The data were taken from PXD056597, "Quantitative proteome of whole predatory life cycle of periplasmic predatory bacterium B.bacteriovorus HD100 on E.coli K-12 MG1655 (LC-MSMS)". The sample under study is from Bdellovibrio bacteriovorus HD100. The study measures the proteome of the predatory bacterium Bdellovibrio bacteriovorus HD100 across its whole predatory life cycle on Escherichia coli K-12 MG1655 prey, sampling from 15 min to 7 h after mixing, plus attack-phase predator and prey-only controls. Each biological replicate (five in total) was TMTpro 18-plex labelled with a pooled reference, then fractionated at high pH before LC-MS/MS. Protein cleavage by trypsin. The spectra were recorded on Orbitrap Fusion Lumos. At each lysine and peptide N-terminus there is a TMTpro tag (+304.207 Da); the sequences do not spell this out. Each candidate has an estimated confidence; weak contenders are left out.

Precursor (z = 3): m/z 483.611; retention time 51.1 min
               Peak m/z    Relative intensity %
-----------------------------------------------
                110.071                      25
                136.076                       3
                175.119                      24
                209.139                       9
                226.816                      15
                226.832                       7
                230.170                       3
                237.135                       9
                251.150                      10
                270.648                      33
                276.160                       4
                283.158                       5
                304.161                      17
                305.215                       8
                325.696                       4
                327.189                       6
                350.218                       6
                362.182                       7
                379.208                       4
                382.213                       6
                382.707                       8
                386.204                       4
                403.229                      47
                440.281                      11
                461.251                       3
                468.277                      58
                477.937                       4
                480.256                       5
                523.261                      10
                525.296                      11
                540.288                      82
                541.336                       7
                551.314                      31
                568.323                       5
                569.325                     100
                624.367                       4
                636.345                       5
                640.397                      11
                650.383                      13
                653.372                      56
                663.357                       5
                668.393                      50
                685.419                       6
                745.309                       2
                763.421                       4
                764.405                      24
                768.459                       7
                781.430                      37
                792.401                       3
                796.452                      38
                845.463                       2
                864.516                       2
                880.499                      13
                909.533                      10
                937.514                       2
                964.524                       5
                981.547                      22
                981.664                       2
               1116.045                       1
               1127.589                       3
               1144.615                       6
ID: YTVQLHVER
Confidence in the match: high
Modified residues: only the fixed ones | Chemical formula: C59[13C]7H106N16[15N]2O18 | Intensity explained: 88% | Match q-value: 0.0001 | Protein: Bdellovibrio beta-sandwich domain-containing protein (Bd1859, Q6MLZ4) | Protein positions: 385-393 | Neutral mass: 1447.811 Da | Order taken from the database: none
Annotation: 175.119 (y1 +R), 304.161 (y2 +E), 403.229 (y3 +V), 540.288 (y4 +H), 270.648 (y4^2), 653.372 (y5 +L), 327.189 (y5^2), 781.430 (y6 +Q), 880.499 (y7 +V), 981.547 (y8 +T), 468.277 (b1 +Y), 569.325 (b2 +T), 668.393 (b3 +V), 796.452 (b4 +Q), 909.533 (b5 +L), 386.204 (y3-17), 523.261 (y4-17), 636.345 (y5-17), 763.421 (y6-18), 764.405 (y6-17), 382.213 (y6-18^2), 382.707 (y6-17^2), 964.524 (y8-17), 551.314 (b2-18), 650.383 (b3-18), 440.281 (a1), 640.397 (a3), 768.459 (a4), 477.937 (prec-17^3), 209.139 (HV-28 internal), 237.135 (HV internal), 251.150 (LH internal), 350.218 (LHV internal), 379.208 (QLH internal), 110.071 (imm H), 136.076 (imm Y), 305.215 (cleaved tag)